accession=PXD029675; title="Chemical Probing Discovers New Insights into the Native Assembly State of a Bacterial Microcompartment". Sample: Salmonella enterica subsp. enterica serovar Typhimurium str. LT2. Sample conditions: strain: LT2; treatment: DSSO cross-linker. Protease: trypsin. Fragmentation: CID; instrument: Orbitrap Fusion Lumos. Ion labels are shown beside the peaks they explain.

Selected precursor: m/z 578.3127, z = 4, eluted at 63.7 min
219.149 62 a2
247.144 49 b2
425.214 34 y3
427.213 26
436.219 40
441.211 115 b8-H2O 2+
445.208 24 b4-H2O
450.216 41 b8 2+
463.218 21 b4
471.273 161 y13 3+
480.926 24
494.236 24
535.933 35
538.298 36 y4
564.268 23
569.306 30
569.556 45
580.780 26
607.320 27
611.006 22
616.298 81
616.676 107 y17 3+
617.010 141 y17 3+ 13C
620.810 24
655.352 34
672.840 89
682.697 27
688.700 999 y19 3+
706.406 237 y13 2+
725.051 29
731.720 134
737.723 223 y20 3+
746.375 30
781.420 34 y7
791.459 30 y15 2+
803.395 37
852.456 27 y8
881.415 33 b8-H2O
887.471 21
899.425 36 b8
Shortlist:
  VFTDEHGLPLVLHAGSVLSYR | high
PTMs: none | Theoretical neutral mass: 2309.2168 Da | Share of listed intensity explained: 74% | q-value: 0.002 | Peptide ends: one end was not made by the enzyme